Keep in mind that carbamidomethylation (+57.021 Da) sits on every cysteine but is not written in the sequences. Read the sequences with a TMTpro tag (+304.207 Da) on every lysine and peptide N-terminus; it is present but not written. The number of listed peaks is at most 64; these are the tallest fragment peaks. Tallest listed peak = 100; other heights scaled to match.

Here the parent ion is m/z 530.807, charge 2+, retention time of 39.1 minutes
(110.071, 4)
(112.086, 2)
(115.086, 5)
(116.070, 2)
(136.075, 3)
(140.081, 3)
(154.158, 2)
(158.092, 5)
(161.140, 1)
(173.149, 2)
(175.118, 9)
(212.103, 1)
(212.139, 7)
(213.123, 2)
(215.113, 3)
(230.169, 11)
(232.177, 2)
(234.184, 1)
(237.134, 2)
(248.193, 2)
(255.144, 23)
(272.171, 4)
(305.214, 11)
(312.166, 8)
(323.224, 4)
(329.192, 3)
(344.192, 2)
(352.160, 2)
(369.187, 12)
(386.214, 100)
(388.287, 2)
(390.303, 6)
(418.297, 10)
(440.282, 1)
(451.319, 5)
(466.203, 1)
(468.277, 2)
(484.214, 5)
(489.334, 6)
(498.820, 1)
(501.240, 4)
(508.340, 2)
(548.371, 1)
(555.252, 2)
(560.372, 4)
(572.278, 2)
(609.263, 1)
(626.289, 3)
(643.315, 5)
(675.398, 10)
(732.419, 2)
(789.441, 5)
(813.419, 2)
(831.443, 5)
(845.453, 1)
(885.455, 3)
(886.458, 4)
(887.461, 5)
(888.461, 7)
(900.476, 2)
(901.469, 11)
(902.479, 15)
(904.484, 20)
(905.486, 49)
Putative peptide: AALDGGPR
Estimated confidence: favoured, 70%
Also possible: ALADGGPR, outside chance, 30%
Measured neutral mass: 1059.599 Da
Annotation under the best match:
175.118 y1+
272.171 y2+
329.192 y3+
386.214 y4+
501.240 y5+
560.372 b3+
675.398 b4+
732.419 b5+
789.441 b6+
158.092 y1-NH3+
255.144 y2-NH3+
312.166 y3-NH3+
369.187 y4-NH3+
484.214 y5-NH3+
212.103 internal GGP
112.086 immonium R-NH3
305.214 intact tag

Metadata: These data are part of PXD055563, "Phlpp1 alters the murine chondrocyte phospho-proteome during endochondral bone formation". Derived from Mus musculus. Sample details: material: chondrocytes; extract: total protein (unenriched); fraction: 11. Proteins were subjected to digestion with trypsin. Recorded on Orbitrap Fusion Lumos.